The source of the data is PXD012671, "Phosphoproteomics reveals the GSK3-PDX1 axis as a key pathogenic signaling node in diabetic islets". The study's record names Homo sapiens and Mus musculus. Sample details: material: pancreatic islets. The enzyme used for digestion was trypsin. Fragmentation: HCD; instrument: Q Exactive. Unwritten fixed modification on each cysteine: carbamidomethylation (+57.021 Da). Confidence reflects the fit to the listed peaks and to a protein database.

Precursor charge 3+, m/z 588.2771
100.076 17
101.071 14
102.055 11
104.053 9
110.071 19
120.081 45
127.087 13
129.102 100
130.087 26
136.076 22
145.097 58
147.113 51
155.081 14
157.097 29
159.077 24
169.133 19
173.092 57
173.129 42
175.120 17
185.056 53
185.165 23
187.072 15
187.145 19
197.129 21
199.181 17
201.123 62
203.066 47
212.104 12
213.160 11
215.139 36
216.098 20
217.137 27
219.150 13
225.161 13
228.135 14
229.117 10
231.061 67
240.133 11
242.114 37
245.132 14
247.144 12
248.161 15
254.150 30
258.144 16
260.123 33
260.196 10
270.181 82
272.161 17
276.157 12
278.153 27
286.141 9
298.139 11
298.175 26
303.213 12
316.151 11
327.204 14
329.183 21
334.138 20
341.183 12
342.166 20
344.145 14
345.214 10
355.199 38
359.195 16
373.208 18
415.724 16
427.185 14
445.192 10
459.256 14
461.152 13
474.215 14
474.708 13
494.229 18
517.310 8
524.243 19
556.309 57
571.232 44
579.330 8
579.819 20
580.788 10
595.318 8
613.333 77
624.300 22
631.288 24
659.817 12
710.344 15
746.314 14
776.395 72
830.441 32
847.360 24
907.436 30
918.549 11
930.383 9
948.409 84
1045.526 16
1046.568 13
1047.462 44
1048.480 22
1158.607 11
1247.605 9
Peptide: DDITASLVTTDHSEMK
Reliability: near certain
Calculated mass: 1761.8091 Da; Explained intensity: 33%; Cleavages seen: 13 of 15; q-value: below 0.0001; Precursor neutral mass: 1761.809 Da
Ion assignments: 102.055 E immonium, 104.053 M immonium, 110.071 H immonium, 129.102 y1-H2O, 130.087 y1-NH3, 147.113 y1, 203.066 a2, 231.061 b2, 242.114 TAS-H2O internal, 254.150 ASL-H2O internal, 260.123 TAS internal, 272.161 ASL internal, 278.153 y2, 316.151 y5++, 344.145 b3, 373.208 ITAS internal, 427.185 b4-H2O, 445.192 b4, 474.708 y8++, 494.229 y4, 524.243 y9++, 580.788 y10++, 624.300 y11++, 631.288 y5, 659.817 y12++, 710.344 y13++, 746.314 y6, 847.360 y7, 948.409 y8, 1247.605 y11